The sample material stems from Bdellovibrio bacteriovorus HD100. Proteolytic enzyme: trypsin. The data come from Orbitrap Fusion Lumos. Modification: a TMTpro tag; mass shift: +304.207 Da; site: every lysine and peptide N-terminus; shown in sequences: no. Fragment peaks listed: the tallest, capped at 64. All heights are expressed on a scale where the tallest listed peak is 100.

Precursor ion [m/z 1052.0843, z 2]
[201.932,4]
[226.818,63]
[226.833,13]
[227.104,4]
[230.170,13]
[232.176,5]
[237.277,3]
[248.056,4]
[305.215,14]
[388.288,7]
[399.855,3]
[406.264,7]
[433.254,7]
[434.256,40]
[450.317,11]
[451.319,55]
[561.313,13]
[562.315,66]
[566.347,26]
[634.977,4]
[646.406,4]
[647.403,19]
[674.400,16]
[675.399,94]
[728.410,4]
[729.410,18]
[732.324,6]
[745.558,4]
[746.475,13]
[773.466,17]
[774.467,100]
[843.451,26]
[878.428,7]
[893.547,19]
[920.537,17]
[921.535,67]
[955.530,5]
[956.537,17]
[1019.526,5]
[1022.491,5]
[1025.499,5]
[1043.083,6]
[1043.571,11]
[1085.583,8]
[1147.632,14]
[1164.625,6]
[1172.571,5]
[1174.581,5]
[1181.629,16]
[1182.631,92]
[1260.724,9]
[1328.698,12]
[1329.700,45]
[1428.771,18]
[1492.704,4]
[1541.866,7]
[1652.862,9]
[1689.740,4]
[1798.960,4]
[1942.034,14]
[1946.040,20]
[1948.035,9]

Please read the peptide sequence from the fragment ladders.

Precursor m/z = 1052.0843, charge = 2+, neutral mass = 2102.154 Da.

The y-ion series, read from the C-terminus, with a start of 19.018 (water plus a proton):
y1 451.319: +432.301 = K(+304.21)
y2 566.347: +115.028 = D
y3 729.410: +163.063 = Y
y4 843.451: +114.041 = N
y5 956.537: +113.086 = L/I
y6 1085.583: +129.046 = E
y7 1182.631: +97.048 = P
y8 1329.700: +147.069 = F
y9 1428.771: +99.071 = V
y10 1541.866: +113.095 = L/I
Whole peptide (MH+) minus the last y ion: 561.30 = a gap that fits E + Q, after taking off the terminal +304.21 (order open)

b ions, from the N-terminus, starting at a proton (1.007):
b1 434.256: +433.249 = E with the terminal +304.21
b2 562.315: +128.059 = Q
b3 675.399: +113.084 = L/I
b4 774.467: +99.068 = V
b5 921.535: +147.068 = F
b7 1147.632: +226.097 = a gap that fits E + P (order open)
b8 1260.724: +113.092 = L/I
b 1652.862: +392.138 = an unresolved gap
Subtracting water and the last b ion from MH+: 432.29 = K(+304.21)

Calculated mass 2102.155 Da; matched peptide EQIVFPEINYDK. The mass differences alone cannot distinguish L from I.

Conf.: near certain
Peaks accounted for: 227.104 is int(PE); 305.215 is cleaved tag; 406.264 is a1; 434.256 is b1; 451.319 is y1; 562.315 is b2; 566.347 is y2; 647.403 is a3; 675.399 is b3; 729.410 is y3; 732.324 is int(PEINYD); 746.475 is a4; 774.467 is b4; 843.451 is y4; 893.547 is a5; 921.535 is b5; 956.537 is y5; 1043.083 is prec-H2O^2; 1043.571 is prec-NH3^2; 1085.583 is y6; 1147.632 is b7; 1164.625 is y7-H2O; 1182.631 is y7; 1260.724 is b8; 1329.700 is y8; 1428.771 is y9; 1541.866 is y10; 1652.862 is b11